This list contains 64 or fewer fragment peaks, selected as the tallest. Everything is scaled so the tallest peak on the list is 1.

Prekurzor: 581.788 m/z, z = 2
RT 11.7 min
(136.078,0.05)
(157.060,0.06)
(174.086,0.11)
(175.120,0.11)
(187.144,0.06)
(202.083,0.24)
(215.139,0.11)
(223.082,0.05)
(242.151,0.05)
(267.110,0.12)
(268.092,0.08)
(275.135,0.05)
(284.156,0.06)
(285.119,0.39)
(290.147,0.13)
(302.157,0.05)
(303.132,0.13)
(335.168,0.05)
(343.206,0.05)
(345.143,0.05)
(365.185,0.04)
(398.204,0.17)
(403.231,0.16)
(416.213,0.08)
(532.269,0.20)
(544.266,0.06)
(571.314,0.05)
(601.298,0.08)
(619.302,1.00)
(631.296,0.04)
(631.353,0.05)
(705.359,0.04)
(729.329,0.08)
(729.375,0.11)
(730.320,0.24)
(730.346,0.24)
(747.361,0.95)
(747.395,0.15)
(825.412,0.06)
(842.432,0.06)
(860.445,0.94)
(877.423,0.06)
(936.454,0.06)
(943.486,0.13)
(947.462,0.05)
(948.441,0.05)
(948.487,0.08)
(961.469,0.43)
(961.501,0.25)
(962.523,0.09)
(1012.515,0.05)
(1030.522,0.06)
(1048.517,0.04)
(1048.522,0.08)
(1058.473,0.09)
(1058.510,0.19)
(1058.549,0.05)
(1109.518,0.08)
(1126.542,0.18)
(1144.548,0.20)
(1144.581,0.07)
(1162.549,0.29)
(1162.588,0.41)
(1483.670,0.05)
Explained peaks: 619.302 -> y5 | 747.361 -> y6 | 860.445 -> y7 | 285.119 -> b3-H2O | 961.501 -> y8 | 730.346 -> y6-NH3 | 202.083 -> b2 | 532.269 -> y4 | 398.204 -> b4-H2O | 403.231 -> y3 | 303.132 -> b3 | 943.486 -> y8-H2O | 290.147 -> y2 | 215.139 -> internal TL | 175.120 -> y1 | 174.086 -> a2 | 601.298 -> y5-H2O | 416.213 -> b4 | 1048.522 -> y9 | 544.266 -> b5 | 1030.522 -> y9-H2O | 187.144 -> internal TL-CO | 842.432 -> y7-H2O | 242.151 -> internal LQ | 275.135 -> a3 | 365.185 -> y6-H2O²⁺ | 631.296 -> b6
Call: NSTLQSEIDR
How sure: 0.99
PTMs: none; Formula: C46H79N15O20; Observed mass: 1161.561 Da

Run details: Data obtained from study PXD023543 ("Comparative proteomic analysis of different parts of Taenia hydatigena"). Sample organism: Taenia hydatigena. The proteins had been digested by trypsin. The measurements were made on TripleTOF 5600.